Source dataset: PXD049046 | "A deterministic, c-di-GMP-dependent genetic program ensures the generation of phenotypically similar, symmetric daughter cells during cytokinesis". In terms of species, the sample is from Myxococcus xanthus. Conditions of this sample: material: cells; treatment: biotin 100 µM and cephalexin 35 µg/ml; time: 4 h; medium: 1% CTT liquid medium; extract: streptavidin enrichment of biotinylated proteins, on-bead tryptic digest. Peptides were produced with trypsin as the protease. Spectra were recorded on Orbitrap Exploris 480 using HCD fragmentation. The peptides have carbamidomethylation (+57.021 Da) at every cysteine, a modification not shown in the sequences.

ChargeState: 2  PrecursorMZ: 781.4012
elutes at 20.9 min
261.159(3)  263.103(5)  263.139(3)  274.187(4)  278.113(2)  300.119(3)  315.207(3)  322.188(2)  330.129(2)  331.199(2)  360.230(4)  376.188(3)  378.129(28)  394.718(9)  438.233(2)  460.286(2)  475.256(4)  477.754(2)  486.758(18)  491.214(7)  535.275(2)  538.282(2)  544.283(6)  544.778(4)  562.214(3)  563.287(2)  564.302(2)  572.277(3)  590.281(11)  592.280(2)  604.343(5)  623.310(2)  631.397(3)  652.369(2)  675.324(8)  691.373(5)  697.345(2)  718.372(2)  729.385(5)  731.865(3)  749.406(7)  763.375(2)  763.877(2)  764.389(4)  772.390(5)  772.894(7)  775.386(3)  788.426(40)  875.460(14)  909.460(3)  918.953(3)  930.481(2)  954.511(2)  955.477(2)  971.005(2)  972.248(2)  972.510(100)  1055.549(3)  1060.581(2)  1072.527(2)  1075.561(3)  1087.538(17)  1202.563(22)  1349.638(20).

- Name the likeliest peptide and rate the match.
  VLFDDPSPSGSSVVR (90%)

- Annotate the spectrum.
  274.19 -> y2, 460.29 -> y4, 604.34 -> y6, 691.37 -> y7, 788.43 -> y8, 394.72 -> y8²⁺, 875.46 -> y9, 438.23 -> y9²⁺, 972.51 -> y10, 486.76 -> y10²⁺, 1087.54 -> y11, 1202.56 -> y12, 1349.64 -> y13, 675.32 -> y13²⁺, 731.87 -> y14²⁺, 360.23 -> b3, 475.26 -> b4, 590.28 -> b5, 954.51 -> y10-H2O, 955.48 -> y10-NH3, 477.75 -> y10-H2O²⁺, 535.28 -> y11-H2O²⁺, 572.28 -> b5-H2O, 772.39 -> p-H2O²⁺, 772.89 -> p-NH3²⁺, 261.16 -> LF internal, 263.10 -> FD internal, 300.12 -> DPS internal, 376.19 -> LFD internal, 378.13 -> FDD internal, 491.21 -> LFDD internal